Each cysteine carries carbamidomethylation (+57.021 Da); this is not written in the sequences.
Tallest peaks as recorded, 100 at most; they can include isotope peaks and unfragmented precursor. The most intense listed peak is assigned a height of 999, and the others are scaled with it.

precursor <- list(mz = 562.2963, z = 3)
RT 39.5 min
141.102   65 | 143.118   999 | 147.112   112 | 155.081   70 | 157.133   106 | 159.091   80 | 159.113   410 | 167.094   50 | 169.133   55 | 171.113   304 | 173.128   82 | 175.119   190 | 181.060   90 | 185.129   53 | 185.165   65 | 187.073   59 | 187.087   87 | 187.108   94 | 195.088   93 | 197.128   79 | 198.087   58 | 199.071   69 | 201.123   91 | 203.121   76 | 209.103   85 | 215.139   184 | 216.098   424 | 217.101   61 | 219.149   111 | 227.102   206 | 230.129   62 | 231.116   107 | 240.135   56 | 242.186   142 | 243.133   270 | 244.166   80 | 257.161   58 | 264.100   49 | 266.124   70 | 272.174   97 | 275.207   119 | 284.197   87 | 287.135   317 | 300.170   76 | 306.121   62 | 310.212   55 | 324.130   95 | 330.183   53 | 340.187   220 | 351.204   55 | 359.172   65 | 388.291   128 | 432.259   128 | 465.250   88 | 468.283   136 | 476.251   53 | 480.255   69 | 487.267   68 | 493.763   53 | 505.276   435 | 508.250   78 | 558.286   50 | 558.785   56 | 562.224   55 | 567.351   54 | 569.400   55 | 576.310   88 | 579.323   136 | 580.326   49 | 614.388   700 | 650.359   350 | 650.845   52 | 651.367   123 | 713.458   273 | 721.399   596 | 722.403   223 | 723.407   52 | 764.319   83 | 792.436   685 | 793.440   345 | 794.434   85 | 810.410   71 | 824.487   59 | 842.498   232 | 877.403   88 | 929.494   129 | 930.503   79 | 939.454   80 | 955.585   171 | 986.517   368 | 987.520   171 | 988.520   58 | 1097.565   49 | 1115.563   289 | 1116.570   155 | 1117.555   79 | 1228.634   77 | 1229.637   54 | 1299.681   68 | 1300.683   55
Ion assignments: 175.119 is y1, 432.259 is y4, 579.323 is y5, 650.359 is y6, 721.399 is y7, 792.436 is y8, 929.494 is y9, 465.250 is y9++, 986.517 is y10, 493.763 is y10++, 1115.563 is y11, 558.286 is y11++, 1228.634 is y12, 1299.681 is y13, 171.113 is b2, 257.161 is y2-NH3, 1097.565 is y11-H2O, 240.135 is b3-H2O, 143.118 is a2, 266.124 is int. GHA, 287.135 is int. SQA, 306.121 is int. EGH-H2O, 324.130 is int. EGH, 558.785 is y11++ iso1, 580.326 is y5 iso1, 651.367 is y6 iso1, 722.403 is y7 iso1, 723.407 is y7 iso2, 793.440 is y8 iso1, 930.503 is y9 iso1, 987.520 is y10 iso1, 988.520 is y10 iso2, 1116.570 is y11 iso1, 1229.637 is y12 iso1, 1300.683 is y13 iso1
Interpretation: GISQAIEGHAAAFGTVR
Est. probability: 99%
Modified residues: none
Elemental formula: C73H117N23O23
Precursor error: -1.3 ppm
Matched intensity: 46%
Cleavages seen: 12 of 16
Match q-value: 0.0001
Species: Madurella mycetomatis
Neutral mass: 1683.867 Da
Order not shown by the fragments: G1-I2, S3-Q4, G14-V16
Likely co-fragmented peptide: SVESFAPGFGK/2 at m/z 563.28, with 147.112 is y1, 187.108 is b2, 351.204 is y3, 505.276 is y5, 576.310 is y6, 810.410 is y8, 939.454 is y9

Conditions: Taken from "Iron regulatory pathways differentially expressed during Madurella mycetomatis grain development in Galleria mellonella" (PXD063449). The origin of the sample is Madurella mycetomatis. Recorded for this sample: strain: MM55; material: mycelia; treatment: iron limitation; time: 7 days; medium: iron-deplete yeast nitrogen base with glucose and glutamine, pH 6.5; extract: SDS lysate, FASP tryptic digest. Digestion enzyme: trypsin. The fragmentation method was HCD, and the measurements were made on Q Exactive.